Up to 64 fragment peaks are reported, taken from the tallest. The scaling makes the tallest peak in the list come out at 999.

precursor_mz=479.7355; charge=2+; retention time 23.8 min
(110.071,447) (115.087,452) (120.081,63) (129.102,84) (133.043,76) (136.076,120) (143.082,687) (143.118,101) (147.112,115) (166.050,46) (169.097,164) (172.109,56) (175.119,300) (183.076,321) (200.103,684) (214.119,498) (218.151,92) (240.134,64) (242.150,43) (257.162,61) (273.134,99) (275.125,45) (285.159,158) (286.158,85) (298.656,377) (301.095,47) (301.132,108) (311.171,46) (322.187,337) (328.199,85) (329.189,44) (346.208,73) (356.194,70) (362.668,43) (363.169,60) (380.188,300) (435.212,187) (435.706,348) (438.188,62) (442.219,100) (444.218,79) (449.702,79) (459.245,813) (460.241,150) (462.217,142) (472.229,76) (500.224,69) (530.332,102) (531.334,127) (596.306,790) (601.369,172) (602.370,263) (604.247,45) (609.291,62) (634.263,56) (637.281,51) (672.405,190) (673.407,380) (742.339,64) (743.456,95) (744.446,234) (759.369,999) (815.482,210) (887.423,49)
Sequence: QAYHHFR
Confidence: 65%
Next best: QAHYHFR, probability 5%; anything else, probability 30%
These differ by one swap of neighbours.
Precursor neutral mass: 957.456 Da
Assigned peaks (top candidate): 759.369 y5; 459.245 y3; 596.306 y4; 200.103 b2; 110.071 Imm-H; 298.656 y4++; 322.187 y2; 183.076 b2-NH3; 380.188 y5++; 175.119 y1; 136.076 Imm-Y; 301.132 YH internal; 442.219 y3-NH3; 273.134 YH-CO internal; 472.229 a4; 500.224 b4; 742.339 y5-NH3; 120.081 Imm-F; 609.291 a5; 438.188 YHH internal; 363.169 b3; 172.109 a2; 637.281 b5; 275.125 HH internal
Looks chimeric with: AAAAAAALQAK, 2+, precursor 478.78. Ions: 143.082 b2; 147.112 y1; 214.119 b3; 218.151 y2; 346.208 y3; 356.194 b5; 530.332 y5; 601.369 y6; 672.405 y7

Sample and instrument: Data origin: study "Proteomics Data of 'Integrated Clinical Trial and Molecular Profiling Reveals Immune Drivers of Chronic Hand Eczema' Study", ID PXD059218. Source species: Homo sapiens. Conditions of this sample: material: skin. The digesting enzyme was trypsin. Fragmentation was carried out by HCD, with Orbitrap Exploris 480 as the instrument.